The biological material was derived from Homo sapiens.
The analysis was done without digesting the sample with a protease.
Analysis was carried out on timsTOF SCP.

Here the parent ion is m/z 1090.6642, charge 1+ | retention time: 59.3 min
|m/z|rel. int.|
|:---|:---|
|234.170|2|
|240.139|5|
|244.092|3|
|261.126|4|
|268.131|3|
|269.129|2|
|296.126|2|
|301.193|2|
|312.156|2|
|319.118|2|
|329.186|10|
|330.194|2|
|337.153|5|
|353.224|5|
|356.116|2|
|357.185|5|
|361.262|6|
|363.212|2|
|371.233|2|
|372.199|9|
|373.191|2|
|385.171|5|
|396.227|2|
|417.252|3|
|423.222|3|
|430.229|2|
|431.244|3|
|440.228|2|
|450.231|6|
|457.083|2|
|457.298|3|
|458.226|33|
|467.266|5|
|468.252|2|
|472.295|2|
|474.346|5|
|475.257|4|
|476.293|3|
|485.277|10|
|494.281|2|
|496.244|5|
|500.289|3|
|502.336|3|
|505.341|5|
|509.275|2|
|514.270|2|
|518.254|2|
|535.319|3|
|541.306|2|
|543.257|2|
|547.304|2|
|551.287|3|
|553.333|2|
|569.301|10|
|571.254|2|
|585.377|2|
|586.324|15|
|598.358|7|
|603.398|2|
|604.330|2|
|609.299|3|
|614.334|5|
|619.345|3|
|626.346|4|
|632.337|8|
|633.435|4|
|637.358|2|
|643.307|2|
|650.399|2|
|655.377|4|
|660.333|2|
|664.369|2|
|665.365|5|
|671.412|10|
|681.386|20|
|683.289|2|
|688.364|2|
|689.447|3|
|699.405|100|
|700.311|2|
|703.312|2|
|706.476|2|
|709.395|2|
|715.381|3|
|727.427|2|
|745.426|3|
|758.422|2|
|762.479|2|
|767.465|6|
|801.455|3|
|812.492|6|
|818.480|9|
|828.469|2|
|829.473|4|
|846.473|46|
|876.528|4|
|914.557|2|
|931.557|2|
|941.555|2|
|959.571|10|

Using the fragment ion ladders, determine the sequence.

Precursor m/z 1090.6642, charge 1+, neutral mass 1089.657 Da.

y ladder, starting at 19.018 for water plus a proton, read from the C-terminus:
y? 505.341: +486.323 = an open gap
y? 633.435: +128.094 = K
y? 762.479: +129.044 = E
y? 876.528: +114.049 = N
From the end of the y ladder to the whole peptide (MH+): 214.14 = a gap that may be L/I + T (this step gives no order)

Stepping through the b ions from the N-terminus, beginning from a proton (1.007):
b? 329.186: +328.179 = an open gap
b? 458.226: +129.040 = E
b? 586.324: +128.098 = K
b? 699.405: +113.081 = L/I
b? 846.473: +147.068 = F
b? 959.571: +113.098 = L/I
From the last b ion to the whole peptide (MH+, less water): 113.08 = L/I

The steps fix [gap 214.14]NEKLFLL, where a mass stands for residues that they leave open. Read L as L or I.

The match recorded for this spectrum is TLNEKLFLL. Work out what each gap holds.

214.14 = TL (calculated 214.132)
Calculated mass 1089.643 Da; observed 1089.657 Da.

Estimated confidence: 0.99
Labelled peaks: {"y4": 505.341, "y5": 633.435, "y6": 762.479, "y7": 876.528, "b3": 329.186, "b4": 458.226, "b5": 586.324, "b6": 699.405, "b7": 846.473, "b8": 959.571, "b5-NH3": 569.301, "b6-H2O": 681.386, "b7-H2O": 828.469, "b8-H2O": 941.555, "a3": 301.193, "a4": 430.229, "a6": 671.412, "a7": 818.480, "a8": 931.557, "internal NE": 244.092, "internal EKL-H2O": 353.224, "internal EKL": 371.233, "internal LNEK": 485.277, "internal KLFL": 502.336, "b3 13C": 330.194}